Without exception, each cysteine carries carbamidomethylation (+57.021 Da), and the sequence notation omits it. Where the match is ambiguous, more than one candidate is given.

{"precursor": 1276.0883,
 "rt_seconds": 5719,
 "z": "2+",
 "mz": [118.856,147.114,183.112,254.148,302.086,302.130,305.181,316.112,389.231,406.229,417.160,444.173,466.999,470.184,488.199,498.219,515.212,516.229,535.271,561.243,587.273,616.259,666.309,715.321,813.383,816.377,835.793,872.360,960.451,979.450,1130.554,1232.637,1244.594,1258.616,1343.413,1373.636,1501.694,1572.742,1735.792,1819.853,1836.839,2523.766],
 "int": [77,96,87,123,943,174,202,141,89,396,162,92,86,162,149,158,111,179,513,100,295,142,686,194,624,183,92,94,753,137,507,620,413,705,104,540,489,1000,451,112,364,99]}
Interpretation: VTAEDAQTYAQENGLFFMETSAK
Certainty: firm, 99%
Alternative assignments: none in contention
Mods: none; Elemental formula: C111H167N27O40S; Calculated monoisotopic mass: 2550.1584 Da; Cleavages seen: 16 of 22; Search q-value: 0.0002; Precursor neutral mass: 2550.162 Da; Order not shown by the fragments: V1-D5, G14-L15, S21-A22
Labelled peaks: 147.114 y1; 183.112 b2-H2O; 254.148 b3-H2O; 305.181 y3; 316.112 int. AED; 406.229 y4; 417.160 int. TAED; 444.173 int. EDAQ; 498.219 b5-H2O; 516.229 b5; 535.271 y5; 587.273 b6; 666.309 y6; 715.321 b7; 813.383 y7; 816.377 b8; 960.451 y8; 979.450 b9; 1130.554 y10; 1244.594 y11; 1373.636 y12; 1501.694 y13; 1572.742 y14; 1735.792 y15; 1836.839 y16

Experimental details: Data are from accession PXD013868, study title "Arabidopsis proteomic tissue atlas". Sample origin: Arabidopsis thaliana. Experimental condition: strain: Columbia-0; genotype: wild type. Proteins were subjected to digestion with trypsin. Mass spectrometer: Q Exactive HF. Fragmentation method: HCD.